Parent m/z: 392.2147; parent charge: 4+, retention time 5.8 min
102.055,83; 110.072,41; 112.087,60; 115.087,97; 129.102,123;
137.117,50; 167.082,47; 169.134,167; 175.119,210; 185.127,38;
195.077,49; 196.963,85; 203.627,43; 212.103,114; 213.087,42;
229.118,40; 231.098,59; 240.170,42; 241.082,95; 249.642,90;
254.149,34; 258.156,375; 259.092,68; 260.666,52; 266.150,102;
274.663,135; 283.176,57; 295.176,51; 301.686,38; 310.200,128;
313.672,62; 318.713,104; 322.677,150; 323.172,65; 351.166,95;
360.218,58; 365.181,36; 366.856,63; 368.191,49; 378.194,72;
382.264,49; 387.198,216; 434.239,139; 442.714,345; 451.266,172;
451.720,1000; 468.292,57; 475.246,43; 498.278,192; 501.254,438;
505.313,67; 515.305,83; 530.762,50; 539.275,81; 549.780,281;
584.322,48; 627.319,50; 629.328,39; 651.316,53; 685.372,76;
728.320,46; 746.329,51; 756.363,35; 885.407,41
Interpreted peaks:
175.119 y1 +R
515.305 y4 +PSR
258.156 y4(2+)
322.677 y5(2+) +E
387.198 y6(2+) +E
451.720 y7(2+) +E
501.254 y8(2+) +V
549.780 y9(2+) +P
366.856 y9(3+)
129.102 b2(2+) +KK
468.292 b4 +PN
283.176 b5(2+) +P
498.278 y4-17
249.642 y4-17(2+)
627.319 y5-17
313.672 y5-18(2+)
756.363 y6-17
378.194 y6-18(2+)
885.407 y7-17
442.714 y7-18(2+)
240.170 b2-17
451.266 b4-17
274.663 b5-17(2+)
212.103 internal PN
229.118 internal VE
231.098 internal EE-28
241.082 internal EE-18
259.092 internal EE
102.055 Imm-E
112.087 Imm-R-17
Interpretation: KKPNPVEEEPSRR [confident]
PTMs: none | Calculated monoisotopic mass: 1564.8322 Da | Precursor error: -1.6 ppm | Bonds covered: 8 of 12 | Species: Homo sapiens

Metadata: The sample material stems from Homo sapiens. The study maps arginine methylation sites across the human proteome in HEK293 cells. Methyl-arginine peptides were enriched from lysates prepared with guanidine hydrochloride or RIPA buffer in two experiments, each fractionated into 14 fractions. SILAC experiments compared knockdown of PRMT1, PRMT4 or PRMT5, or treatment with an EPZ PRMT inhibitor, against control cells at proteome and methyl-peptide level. HEK293 cells lysed in guanidine hydrochloride or RIPA buffer, digested, methyl-arginine peptides immunoenriched (including monomethyl-arginine), fractionated into 14 fractions; SILAC for knockdown/inhibitor experiments; nano-UPLC on Q Exactive. Conditions of this sample: strain: HEK293; material: cells; extract: total proteome; method: SILAC labelling; fraction: 10. Digested with trypsin. Fragmented by HCD.